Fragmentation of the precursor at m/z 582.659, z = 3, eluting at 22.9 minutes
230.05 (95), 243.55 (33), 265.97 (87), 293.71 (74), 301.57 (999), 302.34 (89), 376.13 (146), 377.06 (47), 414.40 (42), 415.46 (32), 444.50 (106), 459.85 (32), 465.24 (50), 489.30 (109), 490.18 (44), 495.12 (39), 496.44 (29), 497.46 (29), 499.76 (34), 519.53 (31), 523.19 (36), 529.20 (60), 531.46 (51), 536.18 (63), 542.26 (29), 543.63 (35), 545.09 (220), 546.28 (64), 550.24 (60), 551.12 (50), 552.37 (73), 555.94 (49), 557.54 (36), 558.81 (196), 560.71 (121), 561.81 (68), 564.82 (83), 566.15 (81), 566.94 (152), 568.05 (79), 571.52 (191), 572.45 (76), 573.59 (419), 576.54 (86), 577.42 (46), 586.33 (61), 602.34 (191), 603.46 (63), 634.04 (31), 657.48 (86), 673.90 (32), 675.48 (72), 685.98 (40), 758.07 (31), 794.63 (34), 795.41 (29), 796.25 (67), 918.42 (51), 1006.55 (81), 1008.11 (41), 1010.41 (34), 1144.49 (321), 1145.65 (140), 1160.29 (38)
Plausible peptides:
* [TMT6plex]-RTDPEC[Carbamidomethyl]TAPLK[TMT6plex], moderate, 80%
* [TMT6plex]-RTDPEC[Carbamidomethyl]TAPIK[TMT6plex], very low, 15%
The I/L forms fit the peaks equally well.
Observed mass: 1744.955 Da
Peak identities, assuming the first:
301.57 b3++
376.13 y1
377.06 y1 isotope
459.85 y6++
489.30 y2
490.18 y2 isotope
545.09 b7++
586.33 y3
602.34 b3
603.46 b3 isotope
657.48 y4
685.98 b10++
918.42 y6
1144.49 y8
1145.65 y8 isotope

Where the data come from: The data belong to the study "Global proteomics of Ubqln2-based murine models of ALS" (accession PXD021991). Species listed for the study: Homo sapiens and Mus musculus. Conditions of this sample: material: hippocampus; tmt channels: Ubqln2 knockout and wild type littermates mixed; method: TMT10-plex SPS-MS3, Orbitrap Fusion; fraction: 2. The protease used was trypsin. MS2 fragmentation method: CID. MS2 resolution: low (0.5 m/z tolerance).